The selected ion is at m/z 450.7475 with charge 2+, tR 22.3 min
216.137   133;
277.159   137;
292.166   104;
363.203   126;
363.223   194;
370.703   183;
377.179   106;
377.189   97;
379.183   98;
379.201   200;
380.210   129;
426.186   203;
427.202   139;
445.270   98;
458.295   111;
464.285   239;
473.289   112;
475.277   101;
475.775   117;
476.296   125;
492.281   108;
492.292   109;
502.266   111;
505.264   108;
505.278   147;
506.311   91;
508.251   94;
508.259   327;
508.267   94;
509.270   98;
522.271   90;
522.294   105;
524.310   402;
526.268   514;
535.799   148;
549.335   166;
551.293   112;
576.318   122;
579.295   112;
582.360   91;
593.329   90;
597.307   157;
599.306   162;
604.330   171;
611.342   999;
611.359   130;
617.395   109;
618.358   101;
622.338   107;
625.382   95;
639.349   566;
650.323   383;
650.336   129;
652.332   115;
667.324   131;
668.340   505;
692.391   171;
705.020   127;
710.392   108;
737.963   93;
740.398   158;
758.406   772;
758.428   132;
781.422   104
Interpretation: AAFSKYLT
Assignment confidence: very high, 99%
Elemental formula: C43H65N9O12
Theoretical neutral mass: 899.4753 Da
Precursor mass error: +5.7 ppm
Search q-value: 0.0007
Observed mass: 899.480 Da
Residues the ladder does not order: none
Identified fragments: 524.31 y4+, 611.34 y5+ +S, 758.41 y6+ +F, 377.18 b4+, 505.28 b5+ +K, 668.34 b6+ +Y, 781.42 b7+ +L, 593.33 y5-H2O+, 740.40 y6-H2O+, 370.70 y6-H2O++, 650.32 b6-H2O+, 363.20 internal FSK, 492.28 internal SKYL, 526.27 internal FSKY

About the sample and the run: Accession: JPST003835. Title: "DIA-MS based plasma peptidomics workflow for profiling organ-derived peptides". The biological source of the sample is Mus musculus. Sample conditions: material: liver; extract: endogenous peptide extract. Enzyme field: none; sample not digested. The mass spectrometer used for acquisition was timsTOF HT.